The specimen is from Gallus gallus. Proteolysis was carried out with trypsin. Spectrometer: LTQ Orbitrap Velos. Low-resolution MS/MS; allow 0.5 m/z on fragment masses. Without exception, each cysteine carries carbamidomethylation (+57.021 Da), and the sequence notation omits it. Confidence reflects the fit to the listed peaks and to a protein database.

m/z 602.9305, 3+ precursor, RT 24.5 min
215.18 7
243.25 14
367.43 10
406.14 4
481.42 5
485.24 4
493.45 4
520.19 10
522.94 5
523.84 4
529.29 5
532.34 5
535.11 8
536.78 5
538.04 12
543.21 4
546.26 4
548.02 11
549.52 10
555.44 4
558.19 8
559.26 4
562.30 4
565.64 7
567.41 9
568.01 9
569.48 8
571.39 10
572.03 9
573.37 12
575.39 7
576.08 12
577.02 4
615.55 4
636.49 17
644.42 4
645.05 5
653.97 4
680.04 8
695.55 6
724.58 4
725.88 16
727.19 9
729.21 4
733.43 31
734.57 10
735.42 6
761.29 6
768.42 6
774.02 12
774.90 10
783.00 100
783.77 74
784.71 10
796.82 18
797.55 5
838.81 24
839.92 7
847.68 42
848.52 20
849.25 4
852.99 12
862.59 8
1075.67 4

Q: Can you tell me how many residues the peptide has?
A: Its length is 14 residues.

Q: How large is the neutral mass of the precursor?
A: By the relation M = (m/z − 1.00728) × 3, M is 1805.770 Da.

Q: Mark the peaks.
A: a2 at 215.18; b2 at 243.25; y6²⁺ at 367.43; b4 at 520.19; y4-NH3 at 532.34; b8²⁺ at 538.04; y4 at 549.52; y9-H2O²⁺ at 571.39; y5 at 636.49; y10²⁺ at 644.42; y11²⁺ at 725.88; y6 at 733.43; y6 iso1 at 734.57; b6-NH3 at 768.42; y12-H2O²⁺ at 774.02; y12²⁺ at 783.00; y13²⁺ at 847.68; y7 at 862.59

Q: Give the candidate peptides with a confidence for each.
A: IENYQHCEPSELCK (prob. 0.99)

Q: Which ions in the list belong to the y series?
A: y4, y5, y6, y7, y10, y11, y12 and y13.

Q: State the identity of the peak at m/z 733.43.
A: The annotation at m/z 733.43 is y6, which stands for the last 6 residues (PSELCK), charge 1+.

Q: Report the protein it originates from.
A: Mucin-5B (MUC5B, Q98UI9), residues 1622 to 1635; number of other genes with the same peptide: 1.

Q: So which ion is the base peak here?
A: Assignment for m/z 783.00: y12²⁺, i.e. the last 12 residues (NYQHCEPSELCK), charge 2+.